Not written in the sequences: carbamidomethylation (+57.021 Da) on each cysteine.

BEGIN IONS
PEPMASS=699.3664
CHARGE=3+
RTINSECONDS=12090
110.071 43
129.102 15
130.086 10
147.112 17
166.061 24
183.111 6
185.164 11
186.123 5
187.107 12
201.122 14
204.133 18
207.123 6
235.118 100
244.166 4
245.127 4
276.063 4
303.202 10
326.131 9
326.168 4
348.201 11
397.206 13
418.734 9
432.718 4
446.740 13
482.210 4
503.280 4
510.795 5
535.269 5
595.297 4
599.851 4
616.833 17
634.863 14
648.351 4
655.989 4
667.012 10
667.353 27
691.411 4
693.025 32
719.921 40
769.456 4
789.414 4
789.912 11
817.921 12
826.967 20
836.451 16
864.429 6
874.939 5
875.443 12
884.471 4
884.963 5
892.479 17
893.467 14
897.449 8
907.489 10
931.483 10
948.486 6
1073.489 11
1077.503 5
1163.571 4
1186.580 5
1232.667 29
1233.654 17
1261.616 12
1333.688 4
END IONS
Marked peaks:
110.071: Imm-H
129.102: y1-H2O
130.086: y1-NH3
147.112: y1
186.123: y2-H2O
187.107: y2-NH3
204.133: y2
207.123: a2
235.118: b2
245.127: PF internal
303.202: y3
326.168: PDL internal
348.201: b3
397.206: PDLA internal
418.734: y8++
432.718: b8++
503.280: y5
510.795: y10++
595.297: b11++
616.833: y12++
667.012: y19+++
667.353: y13++
789.414: y15++
817.921: y16++
836.451: y8
864.429: b8
874.939: y17++
897.449: b17++
907.489: y9
931.483: y18++
1232.667: y12
1333.688: y13
Sequence: PHINGPFTPDLAHPVAEVGK
Posterior probability: 0.99
Elemental formula: C96H146N26O27; Precursor error: -3.7 ppm; Taxon: Homo sapiens; Stretches of unproven order: P6-F7, P9-D10, H13-V15, A16-E17

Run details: Derived from Homo sapiens. Experimental condition: material: colorectal tissue, microdissected cells (FFPE); clinical group: normal mucosa. enzyme=trypsin. The spectra were recorded with HCD fragmentation.